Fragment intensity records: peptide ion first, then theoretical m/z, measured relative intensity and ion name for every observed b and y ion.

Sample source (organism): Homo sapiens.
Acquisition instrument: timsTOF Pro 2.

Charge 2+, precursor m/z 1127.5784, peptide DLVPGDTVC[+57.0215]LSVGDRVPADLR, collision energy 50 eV
m/z=1070.5187, rel_int=33, annotation=b10
m/z=797.4040, rel_int=33, annotation=b8
m/z=670.3882, rel_int=23, annotation=y6
m/z=571.3198, rel_int=16, annotation=y5
m/z=403.2299, rel_int=37, annotation=y3
m/z=288.2030, rel_int=100, annotation=y2

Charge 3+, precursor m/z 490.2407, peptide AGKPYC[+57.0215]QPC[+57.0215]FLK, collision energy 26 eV
m/z=1212.5540, rel_int=21, annotation=y9
m/z=805.3661, rel_int=46, annotation=b7
m/z=792.4073, rel_int=21, annotation=y6
m/z=699.3389, rel_int=36, annotation=y11(2+)
m/z=677.3076, rel_int=48, annotation=b6
m/z=670.8281, rel_int=10, annotation=y10(2+)
m/z=664.3487, rel_int=78, annotation=y5
m/z=606.7806, rel_int=69, annotation=y9(2+)
m/z=567.2960, rel_int=58, annotation=y4
m/z=517.2769, rel_int=48, annotation=b5
m/z=407.2653, rel_int=39, annotation=y3
m/z=354.2136, rel_int=24, annotation=b4
m/z=339.1574, rel_int=39, annotation=b6(2+)
m/z=332.6780, rel_int=100, annotation=y5(2+)
m/z=257.1608, rel_int=33, annotation=b3

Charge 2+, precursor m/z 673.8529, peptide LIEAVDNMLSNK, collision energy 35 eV
m/z=1233.6144, rel_int=16, annotation=y11
m/z=1120.5303, rel_int=76, annotation=y10
m/z=991.4877, rel_int=31, annotation=y9
m/z=920.4506, rel_int=18, annotation=y8
m/z=886.4339, rel_int=16, annotation=b8
m/z=821.3822, rel_int=73, annotation=y7
m/z=755.3934, rel_int=27, annotation=b7
m/z=706.3552, rel_int=31, annotation=y6
m/z=592.3123, rel_int=22, annotation=y5
m/z=526.3235, rel_int=10, annotation=b5
m/z=461.2718, rel_int=100, annotation=y4
m/z=427.2551, rel_int=51, annotation=b4
m/z=356.2180, rel_int=79, annotation=b3
m/z=348.1877, rel_int=61, annotation=y3
m/z=227.1754, rel_int=76, annotation=b2

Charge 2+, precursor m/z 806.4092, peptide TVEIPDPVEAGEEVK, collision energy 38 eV
m/z=1411.6951, rel_int=10, annotation=y13
m/z=1366.6373, rel_int=10, annotation=b13
m/z=1282.6525, rel_int=5, annotation=y12
m/z=1169.5685, rel_int=64, annotation=y11
m/z=1072.5157, rel_int=11, annotation=y10
m/z=980.4935, rel_int=2, annotation=b9
m/z=957.4888, rel_int=19, annotation=y9
m/z=860.4360, rel_int=3, annotation=y8
m/z=761.3676, rel_int=3, annotation=y7
m/z=632.3250, rel_int=18, annotation=y6
m/z=561.2878, rel_int=13, annotation=y5
m/z=504.2664, rel_int=17, annotation=y4
m/z=443.2500, rel_int=14, annotation=b4
m/z=330.1660, rel_int=100, annotation=b3
m/z=246.1812, rel_int=9, annotation=y2
m/z=201.1234, rel_int=24, annotation=b2

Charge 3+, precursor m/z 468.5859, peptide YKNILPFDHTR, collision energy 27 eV
m/z=1112.5847, rel_int=17, annotation=y9
m/z=998.5418, rel_int=25, annotation=y8
m/z=885.4577, rel_int=52, annotation=y7
m/z=772.3737, rel_int=52, annotation=y6
m/z=675.3209, rel_int=68, annotation=y5
m/z=632.3766, rel_int=67, annotation=b5
m/z=620.8435, rel_int=55, annotation=y10(2+)
m/z=528.2525, rel_int=72, annotation=y4
m/z=519.2925, rel_int=23, annotation=b4
m/z=499.7745, rel_int=43, annotation=y8(2+)
m/z=443.2325, rel_int=35, annotation=y7(2+)
m/z=413.2256, rel_int=31, annotation=y3
m/z=406.2085, rel_int=29, annotation=b3
m/z=386.6905, rel_int=100, annotation=y6(2+)
m/z=292.1656, rel_int=64, annotation=b2
m/z=276.1666, rel_int=11, annotation=y2
m/z=207.1164, rel_int=37, annotation=y3(2+)

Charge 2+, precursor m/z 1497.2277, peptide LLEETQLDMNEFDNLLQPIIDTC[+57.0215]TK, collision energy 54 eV
m/z=1463.6722, rel_int=64, annotation=b12
m/z=1316.6039, rel_int=20, annotation=b11
m/z=1301.7134, rel_int=53, annotation=y11
m/z=1188.6293, rel_int=36, annotation=y10
m/z=1075.5452, rel_int=73, annotation=y9
m/z=1073.5183, rel_int=49, annotation=b9
m/z=947.4866, rel_int=53, annotation=y8
m/z=737.3498, rel_int=100, annotation=y6
m/z=714.3668, rel_int=95, annotation=b6
m/z=624.2657, rel_int=66, annotation=y5
m/z=586.3083, rel_int=44, annotation=b5
m/z=509.2388, rel_int=58, annotation=y4

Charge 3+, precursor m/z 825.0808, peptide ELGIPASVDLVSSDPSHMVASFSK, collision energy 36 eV
m/z=1591.7784, rel_int=16, annotation=y15
m/z=1478.6945, rel_int=14, annotation=y14
m/z=1379.6260, rel_int=15, annotation=y13
m/z=1292.5940, rel_int=49, annotation=y12
m/z=1205.5619, rel_int=22, annotation=y11
m/z=1116.0543, rel_int=6, annotation=y22(2+)
m/z=1090.5350, rel_int=22, annotation=y10
m/z=1087.5436, rel_int=13, annotation=y21(2+)
m/z=1031.0015, rel_int=62, annotation=y20(2+)
m/z=995.5408, rel_int=15, annotation=b10
m/z=993.4822, rel_int=15, annotation=y9
m/z=982.4751, rel_int=7, annotation=y19(2+)
m/z=946.9565, rel_int=29, annotation=y18(2+)
m/z=906.4502, rel_int=34, annotation=y8
m/z=853.9064, rel_int=6, annotation=y16(2+)
m/z=769.3913, rel_int=31, annotation=y7
m/z=739.8508, rel_int=71, annotation=y14(2+)
m/z=690.3167, rel_int=27, annotation=y13(2+)
m/z=646.8006, rel_int=13, annotation=y12(2+)
m/z=638.3508, rel_int=23, annotation=y6
m/z=581.3293, rel_int=14, annotation=b6
m/z=545.7711, rel_int=35, annotation=y10(2+)
m/z=539.2824, rel_int=27, annotation=y5
m/z=468.2453, rel_int=6, annotation=y4
m/z=453.7287, rel_int=20, annotation=y8(2+)
m/z=413.2395, rel_int=62, annotation=b4
m/z=300.1554, rel_int=100, annotation=b3
m/z=243.1339, rel_int=18, annotation=b2
m/z=234.1448, rel_int=33, annotation=y2

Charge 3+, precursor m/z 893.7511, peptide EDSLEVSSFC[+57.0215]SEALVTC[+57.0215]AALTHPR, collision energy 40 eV
m/z=1525.7792, rel_int=21, annotation=y14
m/z=1309.7045, rel_int=27, annotation=y12
m/z=1241.4990, rel_int=10, annotation=b11
m/z=1238.6674, rel_int=55, annotation=y11
m/z=1218.0883, rel_int=27, annotation=y22(2+)
m/z=1174.5723, rel_int=25, annotation=y21(2+)
m/z=1125.5834, rel_int=27, annotation=y10
m/z=1118.0303, rel_int=57, annotation=y20(2+)
m/z=1053.5090, rel_int=12, annotation=y19(2+)
m/z=1026.5149, rel_int=44, annotation=y9
m/z=1003.9748, rel_int=97, annotation=y18(2+)
m/z=960.4587, rel_int=75, annotation=y17(2+)
m/z=925.4672, rel_int=43, annotation=y8
m/z=847.3680, rel_int=32, annotation=b8
m/z=843.4085, rel_int=41, annotation=y15(2+)
m/z=765.4366, rel_int=25, annotation=y7
m/z=763.3932, rel_int=31, annotation=y14(2+)
m/z=760.3359, rel_int=27, annotation=b7
m/z=719.8772, rel_int=50, annotation=y13(2+)
m/z=694.3995, rel_int=12, annotation=y6
m/z=673.3039, rel_int=70, annotation=b6
m/z=623.3624, rel_int=10, annotation=y5
m/z=619.8373, rel_int=47, annotation=y11(2+)
m/z=574.2355, rel_int=37, annotation=b5
m/z=513.7611, rel_int=100, annotation=y9(2+)
m/z=510.2783, rel_int=23, annotation=y4
m/z=463.2373, rel_int=30, annotation=y8(2+)
m/z=445.1929, rel_int=12, annotation=b4
m/z=409.2306, rel_int=21, annotation=y3
m/z=332.1088, rel_int=12, annotation=b3
m/z=272.1717, rel_int=19, annotation=y2
m/z=245.0768, rel_int=35, annotation=b2

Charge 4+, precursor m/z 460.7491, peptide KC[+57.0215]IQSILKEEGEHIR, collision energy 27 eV
m/z=1110.5902, rel_int=82, annotation=y9
m/z=997.5062, rel_int=50, annotation=y8
m/z=869.4112, rel_int=22, annotation=y7
m/z=740.3686, rel_int=46, annotation=y6
m/z=730.3916, rel_int=22, annotation=b6
m/z=555.7988, rel_int=52, annotation=y9(2+)
m/z=499.2567, rel_int=100, annotation=y8(2+)
m/z=425.2619, rel_int=96, annotation=y3
m/z=402.2169, rel_int=52, annotation=b3

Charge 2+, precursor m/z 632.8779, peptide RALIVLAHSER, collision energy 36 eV
m/z=1108.6473, rel_int=46, annotation=y10
m/z=1090.6367, rel_int=46, annotation=b10
m/z=1037.6102, rel_int=9, annotation=y9
m/z=874.5621, rel_int=21, annotation=b8
m/z=811.4421, rel_int=59, annotation=y7
m/z=737.5032, rel_int=100, annotation=b7
m/z=712.3737, rel_int=29, annotation=y6
m/z=666.4661, rel_int=65, annotation=b6
m/z=599.2896, rel_int=29, annotation=y5
m/z=553.3820, rel_int=11, annotation=b5
m/z=528.2525, rel_int=9, annotation=y4
m/z=454.3136, rel_int=31, annotation=b4
m/z=391.1936, rel_int=47, annotation=y3
m/z=341.2296, rel_int=60, annotation=b3
m/z=304.1616, rel_int=32, annotation=y2

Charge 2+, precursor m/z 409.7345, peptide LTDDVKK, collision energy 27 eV
m/z=705.3777, rel_int=68, annotation=y6
m/z=604.3301, rel_int=26, annotation=y5
m/z=489.3031, rel_int=100, annotation=y4
m/z=445.1929, rel_int=40, annotation=b4
m/z=374.2762, rel_int=82, annotation=y3
m/z=275.2078, rel_int=76, annotation=y2

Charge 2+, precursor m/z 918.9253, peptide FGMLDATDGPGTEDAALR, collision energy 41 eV
m/z=1388.6288, rel_int=75, annotation=y14
m/z=1273.6019, rel_int=71, annotation=y13
m/z=1202.5648, rel_int=34, annotation=y12
m/z=1101.5171, rel_int=52, annotation=y11
m/z=986.4902, rel_int=70, annotation=y10
m/z=929.4687, rel_int=34, annotation=y9
m/z=908.3818, rel_int=56, annotation=b9
m/z=851.3604, rel_int=58, annotation=b8
m/z=736.3334, rel_int=29, annotation=b7
m/z=674.3468, rel_int=44, annotation=y6
m/z=635.2858, rel_int=14, annotation=b6
m/z=564.2487, rel_int=57, annotation=b5
m/z=545.3042, rel_int=13, annotation=y5
m/z=430.2773, rel_int=73, annotation=y4
m/z=359.2401, rel_int=39, annotation=y3
m/z=336.1376, rel_int=100, annotation=b3
m/z=288.2030, rel_int=77, annotation=y2

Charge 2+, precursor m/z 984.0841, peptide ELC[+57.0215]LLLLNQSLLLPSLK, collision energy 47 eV
m/z=1565.0037, rel_int=6, annotation=y14
m/z=1523.8866, rel_int=3, annotation=b13
m/z=1451.9196, rel_int=14, annotation=y13
m/z=1410.8025, rel_int=12, annotation=b12
m/z=1338.8356, rel_int=21, annotation=y12
m/z=1297.7184, rel_int=8, annotation=b11
m/z=1225.7515, rel_int=20, annotation=y11
m/z=1184.6344, rel_int=5, annotation=b10
m/z=1112.6674, rel_int=27, annotation=y10
m/z=1097.6023, rel_int=3, annotation=b9
m/z=998.6245, rel_int=7, annotation=y9
m/z=969.5438, rel_int=8, annotation=b8
m/z=870.5659, rel_int=19, annotation=y8
m/z=855.5009, rel_int=31, annotation=b7
m/z=783.5339, rel_int=4, annotation=y7
m/z=742.4167, rel_int=12, annotation=b6
m/z=670.4498, rel_int=17, annotation=y6
m/z=629.3327, rel_int=57, annotation=b5
m/z=557.3657, rel_int=76, annotation=y5
m/z=516.2487, rel_int=51, annotation=b4
m/z=444.2816, rel_int=100, annotation=y4
m/z=403.1646, rel_int=29, annotation=b3
m/z=347.2289, rel_int=7, annotation=y3
m/z=260.1969, rel_int=20, annotation=y2
m/z=243.1339, rel_int=8, annotation=b2

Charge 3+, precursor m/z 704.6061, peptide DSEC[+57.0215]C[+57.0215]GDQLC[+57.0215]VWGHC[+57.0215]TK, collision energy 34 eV
m/z=1460.6410, rel_int=24, annotation=y12
m/z=1403.6195, rel_int=23, annotation=y11
m/z=1065.3612, rel_int=25, annotation=b9
m/z=1047.4498, rel_int=38, annotation=y8
m/z=955.3760, rel_int=57, annotation=y15(2+)
m/z=890.8547, rel_int=36, annotation=y14(2+)
m/z=887.4193, rel_int=10, annotation=y7
m/z=810.8394, rel_int=76, annotation=y13(2+)
m/z=788.3508, rel_int=78, annotation=y6
m/z=730.8241, rel_int=40, annotation=y12(2+)
m/z=702.3134, rel_int=100, annotation=y11(2+)
m/z=652.1702, rel_int=46, annotation=b5
m/z=644.7999, rel_int=52, annotation=y10(2+)
m/z=602.2715, rel_int=83, annotation=y5
m/z=580.7706, rel_int=57, annotation=y9(2+)
m/z=545.2501, rel_int=99, annotation=y4
m/z=524.2286, rel_int=59, annotation=y8(2+)
m/z=492.1395, rel_int=50, annotation=b4
m/z=444.2133, rel_int=49, annotation=y7(2+)
m/z=408.1911, rel_int=10, annotation=y3
m/z=332.1088, rel_int=52, annotation=b3